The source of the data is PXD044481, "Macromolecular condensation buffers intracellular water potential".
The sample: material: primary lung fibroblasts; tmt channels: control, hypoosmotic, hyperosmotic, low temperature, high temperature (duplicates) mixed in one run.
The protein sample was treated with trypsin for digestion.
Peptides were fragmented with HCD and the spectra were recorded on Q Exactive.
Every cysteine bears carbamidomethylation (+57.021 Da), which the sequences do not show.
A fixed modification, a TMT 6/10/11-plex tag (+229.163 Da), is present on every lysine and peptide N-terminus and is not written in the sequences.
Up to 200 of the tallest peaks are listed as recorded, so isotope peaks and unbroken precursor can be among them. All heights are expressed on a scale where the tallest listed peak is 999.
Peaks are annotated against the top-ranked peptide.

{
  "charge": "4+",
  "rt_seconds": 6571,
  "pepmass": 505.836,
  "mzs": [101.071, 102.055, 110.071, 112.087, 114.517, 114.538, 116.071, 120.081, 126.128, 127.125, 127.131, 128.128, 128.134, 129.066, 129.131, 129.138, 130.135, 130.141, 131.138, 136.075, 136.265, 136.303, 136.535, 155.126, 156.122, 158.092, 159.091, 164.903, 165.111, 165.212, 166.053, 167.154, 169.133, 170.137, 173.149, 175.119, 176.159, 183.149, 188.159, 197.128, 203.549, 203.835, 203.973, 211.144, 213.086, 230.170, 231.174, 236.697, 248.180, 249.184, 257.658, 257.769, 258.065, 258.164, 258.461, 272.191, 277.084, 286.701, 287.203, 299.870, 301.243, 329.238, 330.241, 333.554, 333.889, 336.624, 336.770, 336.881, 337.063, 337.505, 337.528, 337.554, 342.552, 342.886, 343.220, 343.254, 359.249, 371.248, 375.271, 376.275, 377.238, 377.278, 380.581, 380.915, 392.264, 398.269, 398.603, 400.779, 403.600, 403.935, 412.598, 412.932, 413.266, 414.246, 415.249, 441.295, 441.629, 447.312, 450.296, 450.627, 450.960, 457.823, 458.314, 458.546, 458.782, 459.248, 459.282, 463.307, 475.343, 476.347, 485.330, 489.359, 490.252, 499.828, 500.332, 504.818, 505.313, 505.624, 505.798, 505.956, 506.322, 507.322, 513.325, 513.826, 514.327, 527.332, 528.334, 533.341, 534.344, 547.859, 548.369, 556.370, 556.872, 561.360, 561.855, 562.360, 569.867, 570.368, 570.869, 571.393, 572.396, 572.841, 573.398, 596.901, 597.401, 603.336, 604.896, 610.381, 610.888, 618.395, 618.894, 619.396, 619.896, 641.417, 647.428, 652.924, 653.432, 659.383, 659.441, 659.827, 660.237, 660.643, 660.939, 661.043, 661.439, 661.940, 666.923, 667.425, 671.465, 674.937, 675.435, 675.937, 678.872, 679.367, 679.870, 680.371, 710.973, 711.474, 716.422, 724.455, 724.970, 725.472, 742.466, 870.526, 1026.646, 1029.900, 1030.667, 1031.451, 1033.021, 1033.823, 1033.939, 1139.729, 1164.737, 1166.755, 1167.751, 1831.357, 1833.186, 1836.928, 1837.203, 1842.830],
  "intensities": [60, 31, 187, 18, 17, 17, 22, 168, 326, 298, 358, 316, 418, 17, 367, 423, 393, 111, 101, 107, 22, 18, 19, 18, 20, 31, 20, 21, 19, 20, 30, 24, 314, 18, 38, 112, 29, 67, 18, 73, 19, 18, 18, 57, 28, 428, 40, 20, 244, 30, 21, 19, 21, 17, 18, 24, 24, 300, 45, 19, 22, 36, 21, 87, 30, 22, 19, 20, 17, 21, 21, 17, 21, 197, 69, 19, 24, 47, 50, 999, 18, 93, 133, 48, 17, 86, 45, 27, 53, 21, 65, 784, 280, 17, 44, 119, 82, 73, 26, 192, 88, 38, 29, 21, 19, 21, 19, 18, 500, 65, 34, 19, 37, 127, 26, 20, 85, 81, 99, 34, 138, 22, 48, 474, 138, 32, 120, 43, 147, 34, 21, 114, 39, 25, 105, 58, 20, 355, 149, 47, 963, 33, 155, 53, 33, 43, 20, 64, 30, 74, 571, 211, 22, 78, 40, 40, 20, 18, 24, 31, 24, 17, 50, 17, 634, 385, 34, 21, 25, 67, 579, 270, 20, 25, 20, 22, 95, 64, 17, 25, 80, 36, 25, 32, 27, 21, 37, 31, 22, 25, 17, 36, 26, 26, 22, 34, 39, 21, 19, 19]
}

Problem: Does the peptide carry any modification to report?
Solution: No, nothing to report.

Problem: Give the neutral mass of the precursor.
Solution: 2019.315 Da, where the mass equals 4 times (m/z − 1.00728).

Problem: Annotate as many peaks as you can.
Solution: 376.28 y1 +K; 475.34 y2 +V; 572.40 y3 +P; 286.70 y3 2+; 671.47 y4 +V; 400.78 b3 2+ +RKG; 299.87 b4 3+ +P; 1026.65 b5 +E; 513.83 b5 2+; 342.89 b5 3+; 1139.73 b6 +L; 570.37 b6 2+; 380.58 b6 3+; 618.89 b7 2+ +P; 412.93 b7 3+; 675.44 b8 2+ +L; 450.63 b8 3+; 724.97 b9 2+ +V; 359.25 y1-NH3; 458.31 y2-NH3; 392.26 b3-NH3 2+; 561.36 b6-H2O 2+; 561.86 b6-NH3 2+; 610.38 b7-NH3 2+; 666.92 b8-NH3 2+; 169.13 int. VP-CO; 183.15 int. LP-CO; 197.13 int. VP; 211.14 int. LP; 102.06 immonium E; 112.09 immonium R-NH3; 230.17 intact tag; 126.13 reporter; 127.13 reporter; 127.13 reporter; 128.13 reporter; 128.13 reporter; 129.13 reporter; 129.14 reporter; 130.14 reporter; 130.14 reporter; 131.14 reporter; 170.14 int. VP-CO M+1; 231.17 intact tag M+1; 287.20 y3 2+ M+1; 343.22 b5 3+ M+1; 377.28 y1 M+1; 380.92 b6 3+ M+1; 413.27 b7 3+ M+1; 450.96 b8 3+ M+1; 476.35 y2 M+1; 514.33 b5 2+ M+1; 562.36 b6-NH3 2+ M+1; 570.87 b6 2+ M+1; 573.40 y3 M+1; 610.89 b7-NH3 2+ M+1; 619.40 b7 2+ M+1; 619.90 b7 2+ M+2; 667.43 b8-NH3 2+ M+1; 675.94 b8 2+ M+1; 725.47 b9 2+ M+1

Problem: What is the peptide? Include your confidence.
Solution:
1) RKGPELPLVPVK, probability 99%
Apparently also in the isolation window: NALLTQISAK, 3+, precursor 506.32. Ions: 415.25 b2; 447.31 y2; 528.33 b3; 534.34 y3; 641.42 b4; 647.43 y4; 742.47 b5; 870.53 b6